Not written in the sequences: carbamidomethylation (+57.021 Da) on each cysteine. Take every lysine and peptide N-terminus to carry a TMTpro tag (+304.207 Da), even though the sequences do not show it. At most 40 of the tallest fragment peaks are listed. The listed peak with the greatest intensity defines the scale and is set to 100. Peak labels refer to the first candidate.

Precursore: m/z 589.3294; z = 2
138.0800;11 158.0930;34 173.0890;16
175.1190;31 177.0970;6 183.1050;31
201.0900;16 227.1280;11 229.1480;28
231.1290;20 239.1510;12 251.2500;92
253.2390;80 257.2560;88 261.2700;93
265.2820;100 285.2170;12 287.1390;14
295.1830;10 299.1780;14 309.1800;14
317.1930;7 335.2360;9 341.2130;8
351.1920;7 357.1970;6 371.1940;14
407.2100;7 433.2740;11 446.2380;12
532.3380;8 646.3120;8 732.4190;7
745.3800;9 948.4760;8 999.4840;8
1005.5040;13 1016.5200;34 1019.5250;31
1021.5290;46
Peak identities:
175.12	y1 +R
317.19	y3 +AA
446.24	y4 +E
646.31	y6 +AE
745.38	y7 +V
433.27	b1 +Q
532.34	b2 +V
732.42	b4 +AE
158.09	y1-NH3
Sequence: QVAEEAAR
Conf.: 0.90
Elemental formula: C43[13C]7H85N13[15N]2O17
Mass error: +1.6 ppm
Matched intensity: 13%
Precursor neutral mass: 1176.644 Da

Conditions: Taxon: Cricetulus griseus. Sample conditions: run type: fraction series; strain: CHO-K1 GS; material: cells; extract: tryptic peptides, high pH reversed-phase fraction; fraction: fraction 1. The enzyme used for digestion was trypsin. The mass spectrometer used for acquisition was timsTOF Pro.